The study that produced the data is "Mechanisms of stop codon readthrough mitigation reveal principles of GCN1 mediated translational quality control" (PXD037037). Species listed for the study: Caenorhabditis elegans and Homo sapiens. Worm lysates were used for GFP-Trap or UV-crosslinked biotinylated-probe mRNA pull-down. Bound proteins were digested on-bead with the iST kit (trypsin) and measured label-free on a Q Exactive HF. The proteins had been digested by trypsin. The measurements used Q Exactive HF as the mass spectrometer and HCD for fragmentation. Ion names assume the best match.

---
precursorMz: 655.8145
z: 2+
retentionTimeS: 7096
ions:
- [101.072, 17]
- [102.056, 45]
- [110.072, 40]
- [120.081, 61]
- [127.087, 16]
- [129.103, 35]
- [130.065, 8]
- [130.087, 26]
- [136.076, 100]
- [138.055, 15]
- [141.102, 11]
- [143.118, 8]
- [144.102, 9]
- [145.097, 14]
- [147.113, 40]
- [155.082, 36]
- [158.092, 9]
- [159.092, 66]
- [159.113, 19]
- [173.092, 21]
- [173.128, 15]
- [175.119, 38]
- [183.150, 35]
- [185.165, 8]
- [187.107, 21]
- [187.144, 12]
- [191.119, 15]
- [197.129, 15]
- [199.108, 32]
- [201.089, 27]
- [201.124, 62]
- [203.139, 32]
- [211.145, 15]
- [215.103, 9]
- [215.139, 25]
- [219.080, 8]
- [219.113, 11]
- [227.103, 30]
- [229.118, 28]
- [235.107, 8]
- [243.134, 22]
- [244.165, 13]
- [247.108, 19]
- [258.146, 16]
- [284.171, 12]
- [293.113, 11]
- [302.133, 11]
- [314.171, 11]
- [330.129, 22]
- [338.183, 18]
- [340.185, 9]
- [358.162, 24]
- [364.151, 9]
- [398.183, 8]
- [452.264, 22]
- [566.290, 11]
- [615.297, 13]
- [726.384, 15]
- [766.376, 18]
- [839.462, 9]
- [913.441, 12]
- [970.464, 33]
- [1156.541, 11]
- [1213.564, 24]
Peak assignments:
m/z 175.119: y1
m/z 338.183: y2
m/z 566.290: y4
m/z 766.376: y6
m/z 913.441: y7
m/z 970.464: y8
m/z 1156.541: y9
m/z 1213.564: y10
m/z 155.082: b2
m/z 398.183: b4
m/z 158.092: y1-NH3
m/z 127.087: a2
m/z 358.162: EVE internal
m/z 102.056: E immonium
m/z 120.081: F immonium
m/z 136.076: Y immonium
m/z 159.092: W immonium
Match: PGWGFAEVEYR
Conf.: near certain, 99%
Formula: C62H83N15O17 | Bonds covered: 8 of 10 | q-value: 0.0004 | Source protein: DUF3598 domain-containing protein (C05D2.8, O45136) | Taxon: Caenorhabditis elegans | Measured neutral mass: 1309.614 Da | Order not fixed by the main ion series: A6-E7, V8-E9